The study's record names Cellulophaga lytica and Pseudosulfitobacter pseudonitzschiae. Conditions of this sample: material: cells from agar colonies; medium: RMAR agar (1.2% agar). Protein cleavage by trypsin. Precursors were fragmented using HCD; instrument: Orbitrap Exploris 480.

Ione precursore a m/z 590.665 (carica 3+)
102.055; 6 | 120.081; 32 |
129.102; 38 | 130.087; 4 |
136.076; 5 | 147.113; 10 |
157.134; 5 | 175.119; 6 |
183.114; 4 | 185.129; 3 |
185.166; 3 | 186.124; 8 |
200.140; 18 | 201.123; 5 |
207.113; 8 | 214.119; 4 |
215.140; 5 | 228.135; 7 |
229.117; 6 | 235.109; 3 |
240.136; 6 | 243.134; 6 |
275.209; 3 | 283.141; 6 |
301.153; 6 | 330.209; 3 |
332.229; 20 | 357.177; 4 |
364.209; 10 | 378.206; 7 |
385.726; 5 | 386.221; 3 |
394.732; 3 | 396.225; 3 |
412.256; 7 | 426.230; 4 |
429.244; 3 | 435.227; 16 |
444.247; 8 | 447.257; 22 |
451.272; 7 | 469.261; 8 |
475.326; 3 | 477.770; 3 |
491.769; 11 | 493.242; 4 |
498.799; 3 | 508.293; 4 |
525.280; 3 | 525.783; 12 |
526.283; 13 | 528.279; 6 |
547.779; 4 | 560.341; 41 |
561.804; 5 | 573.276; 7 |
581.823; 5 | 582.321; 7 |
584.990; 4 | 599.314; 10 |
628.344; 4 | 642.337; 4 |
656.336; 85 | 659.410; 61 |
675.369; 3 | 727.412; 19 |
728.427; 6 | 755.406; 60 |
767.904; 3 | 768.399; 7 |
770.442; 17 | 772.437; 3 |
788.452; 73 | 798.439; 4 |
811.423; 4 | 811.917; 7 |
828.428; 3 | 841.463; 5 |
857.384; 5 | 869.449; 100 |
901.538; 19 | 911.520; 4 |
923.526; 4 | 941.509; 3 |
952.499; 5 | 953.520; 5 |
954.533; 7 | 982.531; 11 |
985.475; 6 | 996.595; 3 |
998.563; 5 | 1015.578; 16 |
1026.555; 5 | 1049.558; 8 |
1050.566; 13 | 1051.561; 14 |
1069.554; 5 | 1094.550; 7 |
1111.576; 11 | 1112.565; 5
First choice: IREEAGVNIEVIDGKK
Certainty: confident
Modified residues: none
Calculated mass: 1768.9683 Da
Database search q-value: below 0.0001
Source protein: Ppx/GppA phosphatase (Celly_2568, F0RIP1)
Species: Cellulophaga lytica
Residues whose order the peaks leave open: I1-E4
Labelled peaks:
  147.11 y1
  275.21 y2
  332.23 y3
  447.26 y4
  560.34 y5
  659.41 y6
  330.21 y6^2
  788.45 y7
  394.73 y7^2
  901.54 y8
  451.27 y8^2
  1015.58 y9
  508.29 y9^2
  528.28 b4
  599.31 b5
  656.34 b6
  755.41 b7
  378.21 b7^2
  869.45 b8
  435.23 b8^2
  982.53 b9
  491.77 b9^2
  1111.58 b10
  129.10 y1-H2O
  130.09 y1-NH3
  429.24 y4-H2O
  770.44 y7-H2O
  385.73 y7-H2O^2
  1094.55 b10-NH3
  547.78 b10-NH3^2
  628.34 a6
  727.41 a7
  954.53 a9
  584.99 precursor-NH3^3
  186.12 internal-GK
  200.14 internal-NI-CO
  201.12 internal-EV-CO
  214.12 internal-VN
  215.14 internal-IE-CO
  228.14 internal-NI
  229.12 internal-EV
  243.13 internal-IE
  301.15 internal-DGK
  357.18 internal-NIE
  102.06 E immonium